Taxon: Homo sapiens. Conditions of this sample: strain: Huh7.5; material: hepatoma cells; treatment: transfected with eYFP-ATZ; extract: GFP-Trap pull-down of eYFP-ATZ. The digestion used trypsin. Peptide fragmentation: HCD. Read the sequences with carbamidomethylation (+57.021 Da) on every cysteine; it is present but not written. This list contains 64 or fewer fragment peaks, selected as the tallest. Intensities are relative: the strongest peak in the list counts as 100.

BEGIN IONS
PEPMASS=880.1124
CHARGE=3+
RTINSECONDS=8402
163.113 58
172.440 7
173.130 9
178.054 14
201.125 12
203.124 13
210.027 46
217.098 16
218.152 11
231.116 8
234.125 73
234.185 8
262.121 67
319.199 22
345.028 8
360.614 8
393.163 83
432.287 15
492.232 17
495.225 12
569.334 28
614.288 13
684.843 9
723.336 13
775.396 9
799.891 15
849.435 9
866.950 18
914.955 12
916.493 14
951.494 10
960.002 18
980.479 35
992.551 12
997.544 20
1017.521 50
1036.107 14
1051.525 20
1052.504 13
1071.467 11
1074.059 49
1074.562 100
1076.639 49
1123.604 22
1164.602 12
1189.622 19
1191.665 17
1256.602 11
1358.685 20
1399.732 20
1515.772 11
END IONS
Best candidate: NFMVIN(+0.98)SVAFDHADPSIFTVLTAK 0.99
Elemental formula: C121H184N28O36S; Monoisotopic mass: 2637.3149 Da; Intensity explained: 55%; Backbone bonds with an ion: 12 of 23; Protein: Homogentisate 1,2-dioxygenase (HGD, Q93099); Position in protein: 281-304; Organism: Homo sapiens; Neutral mass: 2637.315 Da; Order not fixed by the main ion series: N1-F2, A9-A13, P15-V20, A23-K24
Labelled peaks: 218.15 = y2, 319.20 = y3, 432.29 = y4, 1076.64 = y10, 1191.67 = y11, 866.95 = y16(2+), 916.49 = y17(2+), 960.00 = y18(2+), 1017.52 = y19(2+), 1074.06 = y20(2+), 1123.60 = y21(2+), 262.12 = b2, 393.16 = b3, 492.23 = b4, 201.13 = y2-NH3, 951.49 = y18-NH3(2+), 234.13 = a2, 1074.56 = y20(2+) isotope